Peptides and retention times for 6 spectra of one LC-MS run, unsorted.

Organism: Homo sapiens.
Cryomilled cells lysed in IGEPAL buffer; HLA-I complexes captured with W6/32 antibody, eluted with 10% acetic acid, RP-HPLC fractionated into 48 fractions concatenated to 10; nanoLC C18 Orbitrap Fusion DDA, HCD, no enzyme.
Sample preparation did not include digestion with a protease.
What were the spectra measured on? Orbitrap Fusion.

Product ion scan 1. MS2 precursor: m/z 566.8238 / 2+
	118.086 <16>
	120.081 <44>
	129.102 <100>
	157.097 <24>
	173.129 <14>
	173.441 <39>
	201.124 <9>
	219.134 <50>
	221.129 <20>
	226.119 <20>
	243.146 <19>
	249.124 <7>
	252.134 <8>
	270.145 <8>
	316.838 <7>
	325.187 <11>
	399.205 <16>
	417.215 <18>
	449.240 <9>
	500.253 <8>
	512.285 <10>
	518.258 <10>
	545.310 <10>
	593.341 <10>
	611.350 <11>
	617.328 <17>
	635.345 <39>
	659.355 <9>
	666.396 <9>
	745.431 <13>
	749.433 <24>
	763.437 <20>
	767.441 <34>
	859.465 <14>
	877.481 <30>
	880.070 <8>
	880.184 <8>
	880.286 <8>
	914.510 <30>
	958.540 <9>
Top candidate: GVVNKPATFTV
Match confidence: near certain, 99%
Peak assignments:
- y1, 118.086
- imm(F), 120.081
- a2, 129.102
- b2, 157.097
- y2-H2O, 201.124
- y2, 219.134
- internal-TF-CO, 221.129
- internal-NK, 243.146
- internal-TF, 249.124
- internal-PAT-H2O, 252.134
- internal-PAT, 270.145
- b7-NH3 2+, 325.187
- internal-PATF, 417.215
- y4-H2O, 449.240
- internal-PATFT, 518.258
- y6-H2O, 617.328
- y6, 635.345
- b7, 666.396
- y7-H2O, 745.431
- b8-H2O, 749.433
- y7, 763.437
- b8, 767.441
- y8-H2O, 859.465
- y8, 877.481
- b9, 914.510
- y9-H2O, 958.540
Recorded at 45.6 min

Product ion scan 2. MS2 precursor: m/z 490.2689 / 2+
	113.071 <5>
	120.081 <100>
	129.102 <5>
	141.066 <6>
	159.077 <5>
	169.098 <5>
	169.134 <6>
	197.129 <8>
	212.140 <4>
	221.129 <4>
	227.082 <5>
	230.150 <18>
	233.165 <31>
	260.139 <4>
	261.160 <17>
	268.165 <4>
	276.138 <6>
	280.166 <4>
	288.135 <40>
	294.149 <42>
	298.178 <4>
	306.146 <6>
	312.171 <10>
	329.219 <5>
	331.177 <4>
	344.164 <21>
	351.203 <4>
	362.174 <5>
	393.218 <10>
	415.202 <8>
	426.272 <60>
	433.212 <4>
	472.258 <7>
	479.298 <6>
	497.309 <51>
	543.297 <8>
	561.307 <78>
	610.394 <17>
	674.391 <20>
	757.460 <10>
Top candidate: ASFLKPCTL
Match confidence: near certain, 99%
Peak assignments:
- imm(F), 120.081
- b2-H2O, 141.066
- b2, 159.077
- internal-FL-CO, 233.165
- internal-FL, 261.160
- b3-H2O, 288.135
- b3, 306.146
- y4-H2O, 415.202
- y4, 433.212
- y5-H2O, 543.297
- y5, 561.307
- y6, 674.391
Recorded at 37.3 min

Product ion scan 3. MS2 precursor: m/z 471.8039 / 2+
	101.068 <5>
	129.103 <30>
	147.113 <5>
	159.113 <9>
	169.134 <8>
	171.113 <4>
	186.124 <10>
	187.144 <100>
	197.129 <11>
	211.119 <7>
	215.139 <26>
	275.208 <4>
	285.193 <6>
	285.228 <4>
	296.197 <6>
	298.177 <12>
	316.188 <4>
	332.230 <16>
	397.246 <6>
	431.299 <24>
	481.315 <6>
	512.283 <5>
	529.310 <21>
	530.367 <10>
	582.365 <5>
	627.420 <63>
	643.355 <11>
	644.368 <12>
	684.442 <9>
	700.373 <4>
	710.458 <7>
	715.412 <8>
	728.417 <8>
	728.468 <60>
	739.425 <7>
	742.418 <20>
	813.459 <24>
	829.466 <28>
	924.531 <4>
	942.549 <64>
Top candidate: TITPVVGKK
Match confidence: near certain, 99%
Peak assignments:
- y1-H2O, 129.103
- y1, 147.113
- internal-GK, 186.124
- a2, 187.144
- b2-H2O, 197.129
- b2, 215.139
- y2, 275.208
- internal-VGK, 285.193
- internal-PVV, 296.197
- b3-H2O, 298.177
- b3, 316.188
- y3, 332.230
- internal-TPVV, 397.246
- y4, 431.299
- internal-PVVGK, 481.315
- y5, 530.367
- y6, 627.420
- y7-H2O, 710.458
- y7, 728.468
Apparently also in the isolation window: KAVNPGRSL (2+, m/z 471.28): y5 529.310, y6 643.355, y7 742.418, y8 813.459
Recorded at 22.6 min

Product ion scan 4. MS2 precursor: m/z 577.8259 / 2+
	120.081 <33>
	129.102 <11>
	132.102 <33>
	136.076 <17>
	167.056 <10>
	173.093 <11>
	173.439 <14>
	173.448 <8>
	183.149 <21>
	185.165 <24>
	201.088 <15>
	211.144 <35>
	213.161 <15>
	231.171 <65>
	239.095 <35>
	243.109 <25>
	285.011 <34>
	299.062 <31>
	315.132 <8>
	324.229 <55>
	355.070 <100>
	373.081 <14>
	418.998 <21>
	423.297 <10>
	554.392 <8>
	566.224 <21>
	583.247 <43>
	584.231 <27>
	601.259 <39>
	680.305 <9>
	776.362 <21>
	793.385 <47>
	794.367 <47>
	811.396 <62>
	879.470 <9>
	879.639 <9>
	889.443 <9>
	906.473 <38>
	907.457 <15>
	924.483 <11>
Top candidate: AENQGTPLLVI
Match confidence: near certain, 99%
Peak assignments:
- y1, 132.102
- a2, 173.093
- internal-PL-CO, 183.149
- b2, 201.088
- internal-PL, 211.144
- y2-H2O, 213.161
- y2, 231.171
- internal-NQ, 243.109
- b3, 315.132
- internal-PLL, 324.229
- internal-PLLV, 423.297
- y5, 554.392
- b6-H2O, 583.247
- b6-NH3, 584.231
- b6, 601.259
- b7-H2O, 680.305
- b8-H2O, 793.385
- b8-NH3, 794.367
- b8, 811.396
- b9-H2O, 906.473
- b9-NH3, 907.457
- b9, 924.483
Recorded at 84.6 min

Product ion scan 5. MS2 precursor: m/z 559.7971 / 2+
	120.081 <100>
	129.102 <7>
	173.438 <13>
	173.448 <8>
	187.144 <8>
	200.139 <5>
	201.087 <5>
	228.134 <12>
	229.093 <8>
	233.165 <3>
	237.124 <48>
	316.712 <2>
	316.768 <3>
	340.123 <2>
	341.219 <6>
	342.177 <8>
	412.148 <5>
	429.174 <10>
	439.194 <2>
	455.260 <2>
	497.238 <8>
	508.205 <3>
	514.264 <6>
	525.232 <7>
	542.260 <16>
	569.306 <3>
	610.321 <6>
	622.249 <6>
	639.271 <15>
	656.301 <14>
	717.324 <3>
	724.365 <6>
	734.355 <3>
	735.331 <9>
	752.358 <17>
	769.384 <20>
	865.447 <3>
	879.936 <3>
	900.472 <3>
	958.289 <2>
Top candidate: AENNINLIFA
Match confidence: near certain, 99%
Peak assignments:
- imm(F), 120.081
- internal-NI-CO, 200.139
- b2, 201.087
- internal-NI, 228.134
- internal-NN, 229.093
- y2, 237.124
- internal-INL, 341.219
- internal-NNI, 342.177
- b4-NH3, 412.148
- b4, 429.174
- internal-NINL, 455.260
- a5, 514.264
- b5-NH3, 525.232
- b5, 542.260
- b6-NH3, 639.271
- b6, 656.301
- b7-NH3, 752.358
- b7, 769.384
- b8-NH3, 865.447
Recorded at 86.1 min

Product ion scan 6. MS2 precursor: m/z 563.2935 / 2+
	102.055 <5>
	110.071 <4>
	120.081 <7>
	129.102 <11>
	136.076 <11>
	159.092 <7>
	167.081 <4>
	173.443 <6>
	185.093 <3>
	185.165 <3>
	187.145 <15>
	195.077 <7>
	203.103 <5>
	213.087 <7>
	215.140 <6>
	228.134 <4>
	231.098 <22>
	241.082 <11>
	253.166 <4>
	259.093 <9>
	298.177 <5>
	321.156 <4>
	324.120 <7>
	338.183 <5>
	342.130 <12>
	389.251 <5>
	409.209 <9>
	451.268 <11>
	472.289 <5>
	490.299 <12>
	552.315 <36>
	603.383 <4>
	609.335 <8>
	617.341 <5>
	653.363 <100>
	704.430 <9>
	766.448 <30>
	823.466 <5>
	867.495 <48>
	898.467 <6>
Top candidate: EETLTTLRY
Match confidence: near certain, 99%
Peak assignments:
- a1, 102.055
- imm(Y), 136.076
- internal-TT-H2O, 185.093
- internal-TL-CO, 187.145
- internal-TT, 203.103
- internal-TL, 215.140
- a2, 231.098
- b2-H2O, 241.082
- b2, 259.093
- y2-NH3, 321.156
- y2, 338.183
- b3-H2O, 342.130
- y3, 451.268
- internal-TTLR, 472.289
- y4, 552.315
- y5, 653.363
- y6, 766.448
- y7, 867.495
Recorded at 50.2 min